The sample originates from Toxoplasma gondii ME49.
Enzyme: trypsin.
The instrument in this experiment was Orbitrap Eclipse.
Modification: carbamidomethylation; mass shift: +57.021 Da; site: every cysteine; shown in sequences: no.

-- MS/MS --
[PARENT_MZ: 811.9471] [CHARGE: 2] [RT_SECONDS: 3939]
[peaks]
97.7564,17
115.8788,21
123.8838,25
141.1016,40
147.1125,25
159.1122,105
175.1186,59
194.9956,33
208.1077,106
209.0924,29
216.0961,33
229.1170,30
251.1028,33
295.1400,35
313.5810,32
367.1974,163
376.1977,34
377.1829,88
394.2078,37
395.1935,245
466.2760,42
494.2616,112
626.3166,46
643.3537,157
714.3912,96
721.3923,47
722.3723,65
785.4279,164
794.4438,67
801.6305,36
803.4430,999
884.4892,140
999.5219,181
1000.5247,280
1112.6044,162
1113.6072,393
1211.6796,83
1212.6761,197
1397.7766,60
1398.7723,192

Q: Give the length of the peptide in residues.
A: Residue count: 16.

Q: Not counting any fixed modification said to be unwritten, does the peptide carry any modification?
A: Nope.

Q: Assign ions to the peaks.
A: 175.1186 -> y1 +R; 643.3537 -> y6; 714.3912 -> y7 +A; 785.4279 -> y8 +A; 884.4892 -> y9 +V; 999.5219 -> y10 +D; 1112.6044 -> y11 +L; 1211.6796 -> y12 +V; 1397.7766 -> y14 +SV; 208.1077 -> b2-H2O; 209.0924 -> b2-NH3; 295.1400 -> b3-H2O; 394.2078 -> b4-H2O; 395.1935 -> b4-NH3; 494.2616 -> b5-NH3; 721.3923 -> b7-H2O; 722.3723 -> b7-NH3; 216.0961 -> int QS; 229.1170 -> int LD

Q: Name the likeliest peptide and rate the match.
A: QPSVVLDVAAPGQSVR
Probability: 0.99

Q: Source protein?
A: SAG-related sequence SRS44 (SRS44, S8EZL1), residues 243 to 258.